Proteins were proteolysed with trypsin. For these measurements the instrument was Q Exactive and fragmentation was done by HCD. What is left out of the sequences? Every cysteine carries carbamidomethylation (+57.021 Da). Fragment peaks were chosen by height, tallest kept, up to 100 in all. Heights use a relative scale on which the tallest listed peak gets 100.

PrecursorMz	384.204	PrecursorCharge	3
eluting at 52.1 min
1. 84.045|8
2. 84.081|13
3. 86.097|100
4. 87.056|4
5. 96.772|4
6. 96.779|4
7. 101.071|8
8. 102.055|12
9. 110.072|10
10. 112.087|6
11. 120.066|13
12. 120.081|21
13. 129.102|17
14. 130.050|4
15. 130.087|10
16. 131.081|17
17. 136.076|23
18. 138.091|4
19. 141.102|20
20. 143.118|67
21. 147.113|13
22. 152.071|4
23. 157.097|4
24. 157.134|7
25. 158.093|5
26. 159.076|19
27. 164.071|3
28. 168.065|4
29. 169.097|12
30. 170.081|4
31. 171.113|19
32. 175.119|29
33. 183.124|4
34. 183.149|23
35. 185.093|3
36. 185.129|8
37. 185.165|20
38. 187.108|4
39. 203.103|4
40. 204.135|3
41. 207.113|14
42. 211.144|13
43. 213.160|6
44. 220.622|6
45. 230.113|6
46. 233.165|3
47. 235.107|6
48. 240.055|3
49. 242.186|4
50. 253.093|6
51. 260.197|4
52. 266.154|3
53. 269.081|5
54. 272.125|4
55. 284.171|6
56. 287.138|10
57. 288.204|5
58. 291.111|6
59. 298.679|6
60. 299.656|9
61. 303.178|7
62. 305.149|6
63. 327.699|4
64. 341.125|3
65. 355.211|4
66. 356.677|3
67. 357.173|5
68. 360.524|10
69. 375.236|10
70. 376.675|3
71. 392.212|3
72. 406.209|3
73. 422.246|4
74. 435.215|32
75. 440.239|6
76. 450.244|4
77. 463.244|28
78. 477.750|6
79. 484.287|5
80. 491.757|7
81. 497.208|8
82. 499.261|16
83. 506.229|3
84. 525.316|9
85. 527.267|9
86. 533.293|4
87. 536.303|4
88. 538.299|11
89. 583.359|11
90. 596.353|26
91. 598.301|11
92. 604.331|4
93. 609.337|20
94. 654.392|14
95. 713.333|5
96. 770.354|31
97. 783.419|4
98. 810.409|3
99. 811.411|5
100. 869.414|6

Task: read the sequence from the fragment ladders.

Precursor at m/z 384.204 and 3+, hence neutral mass 1149.590 Da.

Starting from water plus a proton (19.018), the y series reads from the C-terminus:
y1 175.119: +156.101 = R
y2 303.178: +128.059 = Q
y3 440.239: +137.061 = H
y4 527.267: +87.028 = S
y5 598.301: +71.034 = A
y6 713.333: +115.032 = D
y7 770.354: +57.021 = G
Mass difference, last y ion to MH+: 380.24 = an unresolved gap

Putting the steps together: [380.24]GDASHQR. This is not a full sequence.

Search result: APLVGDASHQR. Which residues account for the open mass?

380.24 = APLV (calculated 380.242)
Whole peptide: calculated 1149.589 Da, measured 1149.590.

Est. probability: 99%
Peak annotations: imm(Q-NH3) = 84.045, imm(L/I) = 86.097, imm(Q) = 101.071, imm(H) = 110.072, imm(R-NH3) = 112.087, a2 = 141.102, y1-NH3 = 158.093, b2 = 169.097, y1 = 175.119, y3²⁺ = 220.622, int VGD = 272.125, y5²⁺ = 299.656, y2 = 303.178, y6²⁺ = 357.173, y10³⁺ = 360.524, y7-H2O²⁺ = 376.675, y8²⁺ = 435.215, y3 = 440.239, y9²⁺ = 491.757, y4 = 527.267, y5 = 598.301, y6 = 713.333, y7 = 770.354